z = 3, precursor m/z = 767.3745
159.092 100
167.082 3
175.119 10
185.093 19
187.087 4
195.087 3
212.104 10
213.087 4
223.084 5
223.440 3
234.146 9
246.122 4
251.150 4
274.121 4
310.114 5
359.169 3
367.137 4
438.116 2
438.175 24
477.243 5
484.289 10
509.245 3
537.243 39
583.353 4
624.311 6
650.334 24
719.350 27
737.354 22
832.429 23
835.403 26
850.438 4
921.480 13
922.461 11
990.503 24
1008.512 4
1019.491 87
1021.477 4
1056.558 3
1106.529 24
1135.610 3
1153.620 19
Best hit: [+27.9949]-GHSGAVLSLASWSPSPNFSTGGR
Confidence: 0.85
Mods: formylation on the N-terminus; Calculated mass: 2299.0982 Da; Intensity explained: 87%; Source protein: PRO11 (pro11, A0A8S8ZGG8); Species: Sordaria macrospora; Measured neutral mass: 2299.102 Da
Peak identities: W immonium = 159.092; y10 = 1019.491; b6 = 537.243; b8-H2O = 719.350; y8 = 835.403; b7 = 650.334; b5 = 438.175; b11-H2O = 990.503; y11 = 1106.529; b9-H2O = 832.429; b8 = 737.354; internal SP = 185.093; b10 = 921.480; internal PN = 212.104; y1 = 175.119; y6 = 624.311; y5 = 477.243; b2 = 223.084; b3 = 310.114; internal SW = 274.121; b9 = 850.438; internal SW-CO = 246.122; b11 = 1008.512; b4 = 367.137; a6 = 509.245; internal SP-H2O = 167.082; internal PNF = 359.169; a2 = 195.087

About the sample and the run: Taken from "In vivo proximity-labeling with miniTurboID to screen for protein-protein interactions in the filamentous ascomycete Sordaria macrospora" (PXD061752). Sample species: Sordaria macrospora. Mycelium grown 3 days in BMM, biotin pulse; lysis, Strep-Tactin affinity capture of biotinylated proteins, SDS-PAGE, in-gel trypsin digestion, C18 StageTips; nanoLC C18 on Q Exactive HF, data-dependent top10 HCD; MaxQuant LFQ. Experimental condition: material: mycelium, biotin affinity-enriched proteins; medium: Biomalt maize medium. Protease for the digest: trypsin. Recorded on Q Exactive HF. Fragments with a clear isotope pattern were recalculated as singly charged ions.